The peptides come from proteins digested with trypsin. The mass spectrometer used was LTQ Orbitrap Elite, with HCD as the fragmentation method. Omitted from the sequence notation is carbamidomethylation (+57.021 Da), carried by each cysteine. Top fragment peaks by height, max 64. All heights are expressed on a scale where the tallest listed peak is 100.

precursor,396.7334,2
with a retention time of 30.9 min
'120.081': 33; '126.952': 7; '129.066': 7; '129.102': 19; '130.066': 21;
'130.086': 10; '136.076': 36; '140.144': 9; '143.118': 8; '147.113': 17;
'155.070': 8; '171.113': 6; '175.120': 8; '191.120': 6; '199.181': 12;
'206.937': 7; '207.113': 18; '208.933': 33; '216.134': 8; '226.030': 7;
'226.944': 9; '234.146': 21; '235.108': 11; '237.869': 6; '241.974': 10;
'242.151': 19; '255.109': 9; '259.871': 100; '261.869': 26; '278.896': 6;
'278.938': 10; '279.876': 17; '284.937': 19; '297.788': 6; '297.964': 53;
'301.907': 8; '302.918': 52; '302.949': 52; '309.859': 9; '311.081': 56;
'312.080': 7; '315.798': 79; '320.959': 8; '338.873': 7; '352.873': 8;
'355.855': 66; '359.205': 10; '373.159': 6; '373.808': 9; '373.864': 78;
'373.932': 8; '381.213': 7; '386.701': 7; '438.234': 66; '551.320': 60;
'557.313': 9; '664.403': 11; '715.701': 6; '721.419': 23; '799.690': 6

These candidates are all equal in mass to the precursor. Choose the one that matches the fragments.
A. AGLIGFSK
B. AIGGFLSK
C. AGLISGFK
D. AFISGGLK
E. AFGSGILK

(A)
The matched b and y ions number 9 for A, 5 for B, 7 for C, 2 for D and 2 for E.

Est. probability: 0.99
Labelled peaks:
120.081  imm(F)
129.066  b2
129.102  y1-H2O
130.086  y1-NH3
147.113  y1
216.134  y2-H2O
234.146  y2
242.151  b3
381.213  y3
438.234  y4
551.320  y5
664.403  y6
721.419  y7